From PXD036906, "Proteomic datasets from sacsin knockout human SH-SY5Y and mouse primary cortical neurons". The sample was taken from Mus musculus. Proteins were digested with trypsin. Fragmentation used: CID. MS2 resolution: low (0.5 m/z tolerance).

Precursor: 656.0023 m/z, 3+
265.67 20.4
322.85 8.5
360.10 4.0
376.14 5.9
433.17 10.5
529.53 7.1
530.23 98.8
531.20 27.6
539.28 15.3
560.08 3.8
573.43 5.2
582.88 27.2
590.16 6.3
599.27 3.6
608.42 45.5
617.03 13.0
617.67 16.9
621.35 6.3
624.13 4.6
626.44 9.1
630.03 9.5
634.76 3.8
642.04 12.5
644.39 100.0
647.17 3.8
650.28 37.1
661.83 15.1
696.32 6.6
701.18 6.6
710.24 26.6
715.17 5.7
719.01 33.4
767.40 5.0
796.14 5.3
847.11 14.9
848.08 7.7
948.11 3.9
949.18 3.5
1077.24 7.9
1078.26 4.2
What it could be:
1. [+229.1629]-DSQTWTESSANPGK[+229.1629] (prob. 99%)
Modified residues: a TMT 6/10/11-plex tag on the N-terminus and a TMT 6/10/11-plex tag on K14
Chemical formula: C78[13C]8H134N20[15N]2O30
Monoisotopic mass: 1964.9845 Da
Intensity explained: 76%
From protein: Palmitoyltransferase ZDHHC2 (Zdhhc2, P59267)
Taxon: Mus musculus
Fragment matches:
265.67	y3^2+
322.85	y4^2+
376.14	y1
433.17	y2
530.23	y3
531.20	y3 M+1
539.28	b7^2+
582.88	b8^2+
617.03	b9-H2O^2+
626.44	b9^2+
644.39	y4
650.28	p-H2O^3+
661.83	b10^2+
710.24	b11-H2O^2+ or b11-NH3^2+
715.17	y5
719.01	b11^2+
767.40	b12^2+
847.11	b5
848.08	b5 M+1
1077.24	b7
1078.26	b7 M+1